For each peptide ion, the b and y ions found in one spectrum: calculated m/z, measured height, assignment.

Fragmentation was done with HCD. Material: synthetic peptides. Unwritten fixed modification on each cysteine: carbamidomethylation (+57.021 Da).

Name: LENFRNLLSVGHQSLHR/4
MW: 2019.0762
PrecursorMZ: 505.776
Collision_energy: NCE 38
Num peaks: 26
175.119 92 y1
243.134 24 b2
312.178 17 y2
320.680 5 y5^2+
387.698 5 b6^2+
389.209 35 y6^2+
417.720 29 y7^2+
425.262 17 y3
467.254 8 y8^2+
506.287 32 y13^3+
510.770 20 y9^2+
512.294 70 y4
567.312 12 y10^2+
593.324 22 y15^3+
622.343 16 b11^2+
623.854 6 y11^2+
636.338 19 y16^3+
640.353 100 y5
660.346 10 b5
774.389 39 b6
777.411 28 y6
834.433 58 y7
887.473 21 b7
889.482 6 y15^2+
933.501 10 y8
1020.533 19 y9

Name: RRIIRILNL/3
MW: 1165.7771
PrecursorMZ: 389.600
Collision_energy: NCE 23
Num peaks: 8
132.102 86 y1
157.108 24 b2^2+
246.145 15 y2
270.192 10 b4^2+
348.243 24 b5^2+
461.327 16 b7^2+
518.349 100 b8^2+
854.582 17 y7

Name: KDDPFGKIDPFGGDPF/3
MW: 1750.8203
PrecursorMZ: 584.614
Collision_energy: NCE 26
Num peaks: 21
166.086 4 y1
244.129 1 b2
263.139 49 y2
359.156 6 b3
378.166 2 y3
451.243 1 b8^2+
492.209 1 y5
508.756 4 b9^2+
557.282 1 b10^2+
603.277 1 b5
630.817 6 b11^2+
659.327 2 b12^2+
660.299 1 b6
687.838 4 b13^2+
697.343 1 y13^2+
736.330 5 y7
745.352 100 b14^2+
788.394 1 b7
793.878 7 b15^2+
901.478 1 b8
1016.505 3 b9

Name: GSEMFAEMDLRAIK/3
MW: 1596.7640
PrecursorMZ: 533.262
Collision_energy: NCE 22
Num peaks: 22
145.061 19 b2
147.113 3 y1
260.197 1 y2
274.103 17 b3
300.713 5 y5^2+
358.227 1 y6^2+
405.144 6 b4
423.747 7 y7^2+
487.335 1 y4
488.268 14 y8^2+
523.787 50 y9^2+
552.212 3 b5
597.321 100 y10^2+
600.419 2 y5
623.249 1 b6
662.841 97 y11^2+
715.446 1 y6
727.363 79 y12^2+
770.879 1 y13^2+
846.487 2 y7
975.529 1 y8
1046.566 1 y9

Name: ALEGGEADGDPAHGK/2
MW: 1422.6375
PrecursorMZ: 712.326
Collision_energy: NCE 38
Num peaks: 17
147.113 2 y1
185.128 40 b2
204.134 17 y2
314.171 3 b3
341.193 41 y3
412.230 7 y4
428.214 2 b5
434.201 3 y9^2+
509.283 100 y5
624.310 2 y6
681.331 23 y7
796.358 18 y8
867.396 23 y9
996.438 3 y10
1053.460 6 y11
1110.481 20 y12
1239.524 8 y13

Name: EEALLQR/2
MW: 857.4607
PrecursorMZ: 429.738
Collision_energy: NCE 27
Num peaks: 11
175.119 14 y1
259.092 9 b2
265.176 5 y4^2+
300.695 2 y5^2+
303.178 38 y2
330.130 4 b3
416.262 100 y3
443.214 1 b4
529.346 33 y4
600.383 56 y5
729.425 4 y6

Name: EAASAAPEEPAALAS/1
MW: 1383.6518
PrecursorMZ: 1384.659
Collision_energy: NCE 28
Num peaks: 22
201.087 2 b2
272.124 5 b3
359.156 3 b4
361.208 2 y4
430.193 14 b5
501.230 37 b6
529.298 85 y6
598.283 4 b7
658.341 11 y7
727.326 7 b8
787.383 1 y8
856.368 25 b9
884.436 100 y9
953.421 2 b10
955.473 19 y10
1024.458 6 b11
1026.510 2 y11
1095.495 10 b12
1113.542 1 y12
1184.579 1 y13
1208.579 10 b13
1279.616 6 b14